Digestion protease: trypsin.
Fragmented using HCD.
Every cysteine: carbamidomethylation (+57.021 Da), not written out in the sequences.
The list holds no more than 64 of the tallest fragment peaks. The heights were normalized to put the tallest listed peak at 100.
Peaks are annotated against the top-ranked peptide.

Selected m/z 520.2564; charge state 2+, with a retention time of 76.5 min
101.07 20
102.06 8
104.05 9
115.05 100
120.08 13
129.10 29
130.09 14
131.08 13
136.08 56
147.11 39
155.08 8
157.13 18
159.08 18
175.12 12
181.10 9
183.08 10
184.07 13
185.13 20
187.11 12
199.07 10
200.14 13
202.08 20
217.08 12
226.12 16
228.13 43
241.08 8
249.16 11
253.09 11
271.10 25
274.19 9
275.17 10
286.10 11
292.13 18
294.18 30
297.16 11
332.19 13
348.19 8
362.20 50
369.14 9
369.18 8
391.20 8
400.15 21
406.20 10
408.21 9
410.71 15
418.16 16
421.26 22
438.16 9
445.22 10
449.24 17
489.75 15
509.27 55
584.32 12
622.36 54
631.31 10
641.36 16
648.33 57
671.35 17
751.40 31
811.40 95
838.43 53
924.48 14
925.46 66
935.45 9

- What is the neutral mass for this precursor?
  The expression (m/z − 1.00728) × 2 evaluates to 1038.498 Da.

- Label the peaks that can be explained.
  101.07: Imm-Q, 102.06: Imm-E, 115.05: b1, 120.08: Imm-F, 129.10: y1-H2O, 130.09: y1-NH3, 147.11: y1, 184.07: b2-H2O, 199.07: internal SE-H2O, 202.08: b2, 217.08: internal SE, 271.10: b3-H2O, 275.17: y2, 348.19: internal LFS, 362.20: y3, 400.15: b4-H2O, 410.71: y7-H2O++, 418.16: b4, 509.27: y4, 622.36: y5, 751.40: y6, 838.43: y7, 925.46: y8

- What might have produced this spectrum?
  [Carbamyl]-ASSELFSQK
Est. probability: 0.99
Runners-up: -

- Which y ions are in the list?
  y1, y2, y3, y4, y5, y6, y7 and y8.

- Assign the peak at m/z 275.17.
  m/z 275.17: y2, the last 2 residues (QK), charge 1+.